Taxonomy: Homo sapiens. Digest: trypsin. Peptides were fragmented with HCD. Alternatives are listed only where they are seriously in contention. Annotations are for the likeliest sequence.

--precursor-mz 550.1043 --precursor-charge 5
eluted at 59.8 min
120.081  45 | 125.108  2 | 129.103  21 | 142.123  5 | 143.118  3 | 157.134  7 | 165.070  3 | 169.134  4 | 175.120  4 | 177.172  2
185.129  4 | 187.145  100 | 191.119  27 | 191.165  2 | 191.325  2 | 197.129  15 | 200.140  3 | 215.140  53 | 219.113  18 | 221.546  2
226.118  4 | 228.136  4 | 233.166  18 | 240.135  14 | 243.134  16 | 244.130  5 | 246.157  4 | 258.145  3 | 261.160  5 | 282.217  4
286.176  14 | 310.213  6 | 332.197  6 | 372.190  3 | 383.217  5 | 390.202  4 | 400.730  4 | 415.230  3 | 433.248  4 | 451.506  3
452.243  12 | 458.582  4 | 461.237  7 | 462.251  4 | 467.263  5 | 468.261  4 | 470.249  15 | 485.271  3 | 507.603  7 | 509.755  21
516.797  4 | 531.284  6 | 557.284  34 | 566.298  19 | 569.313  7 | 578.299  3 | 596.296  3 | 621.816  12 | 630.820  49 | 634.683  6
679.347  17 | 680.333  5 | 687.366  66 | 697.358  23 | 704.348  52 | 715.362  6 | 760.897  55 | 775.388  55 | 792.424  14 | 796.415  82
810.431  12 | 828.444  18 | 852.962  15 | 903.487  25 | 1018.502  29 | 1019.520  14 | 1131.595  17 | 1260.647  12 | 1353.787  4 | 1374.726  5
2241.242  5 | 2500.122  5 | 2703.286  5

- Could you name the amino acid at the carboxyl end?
  R = arginine.

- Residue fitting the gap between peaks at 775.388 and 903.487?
  Measured gap 128.099 versus residue mass 128.095: a match to lysine (K).

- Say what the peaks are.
  175.12,y1 +R
246.16,y2 +A
383.22,y3 +H
470.25,y4 +S
557.28,y5 +S
704.35,y6 +F
775.39,y7 +A
903.49,y8 +K
452.24,y8^2+
1018.50,y9 +D
509.76,y9^2+
1131.60,y10 +I
566.30,y10^2+
1260.65,y11 +E
630.82,y11^2+
687.37,y12^2+ +L
458.58,y12^3+
760.90,y13^2+ +F
507.60,y13^3+
796.42,y14^2+ +A
531.28,y14^3+
852.96,y15^2+ +L
792.42,y21^3+
258.15,b2 +EK
372.19,b3 +N
485.27,b4 +L
715.36,b6 +ET
828.44,b7 +L
621.82,y11-18^2+
240.14,b2-18
467.26,b4-18
596.30,b5-18
697.36,b6-18
810.43,b7-18
157.13,int(LA-28)
185.13,int(LA)
187.15,int(TL-28)
191.12,int(AF-28)
197.13,int(TL-18)
200.14,int(KA)
215.14,int(TL)
219.11,int(AF)
228.14,int(NL)
233.17,int(FL-28)
243.13,int(LE)
244.13,int(DK)
261.16,int(FL)
286.18,int(TLA)
332.20,int(LAF)
390.20,int(FLE)
433.25,int(TLAF)
120.08,immonium F

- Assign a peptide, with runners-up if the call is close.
  EKNLETLLTLAFLEIDKAFSSHAR
Confidence: very high, 99%

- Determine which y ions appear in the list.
  y1, y2, y3, y4, y5, y6, y7, y8, y9, y10, y11, y12, y13, y14, y15 and y21.

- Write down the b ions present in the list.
  b2, b3, b4, b6 and b7.

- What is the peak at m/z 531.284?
  That's y14^3+ at m/z 531.284, in other words the last 14 residues (AFLEIDKAFSSHAR), charge 3+.

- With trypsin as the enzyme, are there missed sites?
  2, C-terminal to K2 and K17.